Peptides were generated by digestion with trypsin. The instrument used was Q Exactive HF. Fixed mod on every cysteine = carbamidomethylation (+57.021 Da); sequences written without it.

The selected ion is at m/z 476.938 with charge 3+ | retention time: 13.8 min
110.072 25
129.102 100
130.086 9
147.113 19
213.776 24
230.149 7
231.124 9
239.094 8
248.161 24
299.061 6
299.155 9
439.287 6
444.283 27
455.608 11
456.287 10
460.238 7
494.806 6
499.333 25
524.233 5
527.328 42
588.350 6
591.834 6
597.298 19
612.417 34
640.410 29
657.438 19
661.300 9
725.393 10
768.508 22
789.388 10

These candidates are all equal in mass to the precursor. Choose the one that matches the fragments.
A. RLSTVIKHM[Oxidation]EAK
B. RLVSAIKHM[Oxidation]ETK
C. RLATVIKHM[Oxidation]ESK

Answer B: RLVSAIKHM[Oxidation]ETK. The counts of b and y ions that match are 1 for A, 9 for B and 1 for C.

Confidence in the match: high, 99%
Peak annotations:
| m/z | ion |
|---|---|
| 110.07 | Imm-H |
| 129.10 | y1-H2O |
| 130.09 | y1-NH3 |
| 147.11 | y1 |
| 230.15 | y2-H2O |
| 248.16 | y2 |
| 444.28 | b8-H2O^2+ |
| 456.29 | b4 |
| 460.24 | y4-CH4SO |
| 499.33 | a5 |
| 524.23 | y4 |
| 527.33 | b5 |
| 597.30 | y5-CH4SO |
| 612.42 | a6 |
| 640.41 | b6 |
| 661.30 | y5 |
| 725.39 | y6-CH4SO |
| 768.51 | b7 |
| 789.39 | y6 |